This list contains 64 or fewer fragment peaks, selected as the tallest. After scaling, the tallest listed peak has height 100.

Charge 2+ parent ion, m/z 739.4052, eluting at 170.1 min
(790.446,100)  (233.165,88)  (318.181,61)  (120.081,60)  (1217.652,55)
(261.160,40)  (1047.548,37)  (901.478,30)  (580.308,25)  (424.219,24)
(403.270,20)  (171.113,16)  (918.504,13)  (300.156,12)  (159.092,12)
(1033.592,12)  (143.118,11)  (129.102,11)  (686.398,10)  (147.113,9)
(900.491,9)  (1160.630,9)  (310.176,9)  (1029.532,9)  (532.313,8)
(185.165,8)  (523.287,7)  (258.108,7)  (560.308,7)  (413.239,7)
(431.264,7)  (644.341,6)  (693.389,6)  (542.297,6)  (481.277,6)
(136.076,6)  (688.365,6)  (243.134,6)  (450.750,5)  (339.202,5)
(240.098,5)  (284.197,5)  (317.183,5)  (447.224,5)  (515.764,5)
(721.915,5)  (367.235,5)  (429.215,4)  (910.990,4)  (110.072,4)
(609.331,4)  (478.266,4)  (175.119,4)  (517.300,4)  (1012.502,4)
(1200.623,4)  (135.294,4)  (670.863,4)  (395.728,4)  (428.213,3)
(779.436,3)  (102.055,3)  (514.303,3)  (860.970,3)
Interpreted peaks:
147.113  y1
310.176  y2
424.219  y3
523.287  y4
580.308  y5
693.389  y6
790.446  y7
395.728  y7(2+)
918.504  y8
1047.548  y9
1160.630  y10
1217.652  y11
609.331  y11(2+)
261.160  b2
318.181  b3
431.264  b4
560.308  b5
688.365  b6
129.102  y1-18
901.478  y8-17
1029.532  y9-18
515.764  y9-17(2+)
1200.623  y11-17
542.297  b5-18
233.165  a2
403.270  a4
532.313  a5
143.118  int(LG-28)
171.113  int(LG)
240.098  int(EQ-18)
243.134  int(LE)
258.108  int(EQ)
284.197  int(LGL)
300.156  int(GLE)
339.202  int(QPL)
367.235  int(PLGV)
413.239  int(LGLE)
428.213  int(GLEQ)
481.277  int(PLGVN)
644.341  int(PLGVNY)
102.055  imm E
120.081  imm F
136.076  imm Y
Hits: {"FLGLEQPLGVNYK": "very strong"}
Mods: none
Calculated mass: 1476.7977 Da
Error: -1.2 ppm
Protein: Toutatis, isoform E (tou, A8DYA3)
Neutral mass: 1476.796 Da

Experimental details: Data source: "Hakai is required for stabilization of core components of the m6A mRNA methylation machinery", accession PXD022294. The sample is from Drosophila melanogaster. Protease for the digest: trypsin. The spectra come from Q Exactive Plus, and fragmentation was by HCD.